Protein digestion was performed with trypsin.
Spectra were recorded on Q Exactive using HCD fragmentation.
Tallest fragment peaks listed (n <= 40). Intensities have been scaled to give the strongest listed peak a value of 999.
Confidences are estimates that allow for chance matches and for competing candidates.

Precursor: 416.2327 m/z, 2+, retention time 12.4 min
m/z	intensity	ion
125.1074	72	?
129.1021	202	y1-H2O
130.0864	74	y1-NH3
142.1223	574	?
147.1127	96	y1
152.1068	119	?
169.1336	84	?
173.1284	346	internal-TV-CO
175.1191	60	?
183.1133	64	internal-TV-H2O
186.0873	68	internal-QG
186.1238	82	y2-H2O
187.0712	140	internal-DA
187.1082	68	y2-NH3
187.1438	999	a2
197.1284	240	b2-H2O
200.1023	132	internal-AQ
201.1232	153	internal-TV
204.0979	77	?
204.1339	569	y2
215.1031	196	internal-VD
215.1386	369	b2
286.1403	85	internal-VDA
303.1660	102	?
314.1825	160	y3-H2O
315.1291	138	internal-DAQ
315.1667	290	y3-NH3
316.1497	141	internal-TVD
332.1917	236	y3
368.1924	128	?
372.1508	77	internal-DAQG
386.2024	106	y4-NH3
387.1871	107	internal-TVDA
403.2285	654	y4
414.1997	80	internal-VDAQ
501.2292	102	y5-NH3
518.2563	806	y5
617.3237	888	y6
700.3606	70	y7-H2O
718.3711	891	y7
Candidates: {"ITVDAQGK": "near certain"}
Mods: none
Molecular formula: C35H62N10O13
Matched intensity: 88%
Backbone bonds with an ion: 7 of 7
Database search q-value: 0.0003
Neutral mass: 830.451 Da
Order not fixed by the main ion series: none